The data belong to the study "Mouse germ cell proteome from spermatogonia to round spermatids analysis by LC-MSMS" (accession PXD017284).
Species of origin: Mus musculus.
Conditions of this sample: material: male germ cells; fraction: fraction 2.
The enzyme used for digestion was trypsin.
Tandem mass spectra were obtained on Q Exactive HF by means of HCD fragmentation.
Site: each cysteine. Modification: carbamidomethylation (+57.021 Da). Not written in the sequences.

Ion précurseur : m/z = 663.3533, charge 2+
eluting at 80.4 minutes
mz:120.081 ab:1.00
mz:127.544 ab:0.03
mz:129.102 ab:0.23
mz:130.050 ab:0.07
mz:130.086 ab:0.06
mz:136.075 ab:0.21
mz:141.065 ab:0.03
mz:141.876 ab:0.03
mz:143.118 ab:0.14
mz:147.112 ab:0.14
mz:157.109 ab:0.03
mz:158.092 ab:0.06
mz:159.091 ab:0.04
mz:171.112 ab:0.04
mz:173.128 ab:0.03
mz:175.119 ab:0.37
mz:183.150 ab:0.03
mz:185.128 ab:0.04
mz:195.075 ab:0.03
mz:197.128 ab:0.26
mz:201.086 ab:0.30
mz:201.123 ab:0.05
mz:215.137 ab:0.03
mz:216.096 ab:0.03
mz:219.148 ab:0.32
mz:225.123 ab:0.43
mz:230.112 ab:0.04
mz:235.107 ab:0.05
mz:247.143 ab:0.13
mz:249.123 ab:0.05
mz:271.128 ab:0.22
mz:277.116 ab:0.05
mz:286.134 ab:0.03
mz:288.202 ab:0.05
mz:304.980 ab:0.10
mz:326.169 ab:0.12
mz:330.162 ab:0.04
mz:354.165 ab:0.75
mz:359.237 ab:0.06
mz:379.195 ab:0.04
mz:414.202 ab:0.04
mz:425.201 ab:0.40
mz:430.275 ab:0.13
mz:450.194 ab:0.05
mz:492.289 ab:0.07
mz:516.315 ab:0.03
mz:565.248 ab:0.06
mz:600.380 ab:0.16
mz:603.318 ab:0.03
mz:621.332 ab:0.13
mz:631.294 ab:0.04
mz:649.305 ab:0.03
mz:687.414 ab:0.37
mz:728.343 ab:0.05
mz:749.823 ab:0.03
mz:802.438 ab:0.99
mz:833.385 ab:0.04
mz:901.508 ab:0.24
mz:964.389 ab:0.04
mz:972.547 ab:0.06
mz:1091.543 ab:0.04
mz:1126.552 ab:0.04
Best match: (-17.03)-QLEAVDSGLAALR
Reliability: very high, 99%
PTMs: cyclisation to pyroglutamate on the N-terminus; Theoretical neutral mass: 1324.6987 Da; Mass error: -5.0 ppm; Matched intensity: 57%; Bonds covered: 10 of 12; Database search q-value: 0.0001; Stretches of unproven order: Q1-L2, G8-L9
Matched peaks: 802.438 -> y8, 354.165 -> b3, 225.123 -> b2, 425.201 -> b4, 175.119 -> y1, 687.414 -> y7, 201.086 -> int EA, 197.128 -> a2, 901.508 -> y9, 600.380 -> y6, 143.118 -> int AV-CO, 430.275 -> y4, 326.169 -> a3, 359.237 -> y3, 158.092 -> y1-NH3, 972.547 -> y10, 288.202 -> y2, 171.112 -> int AV, 185.128 -> int LA, 157.109 -> y1-H2O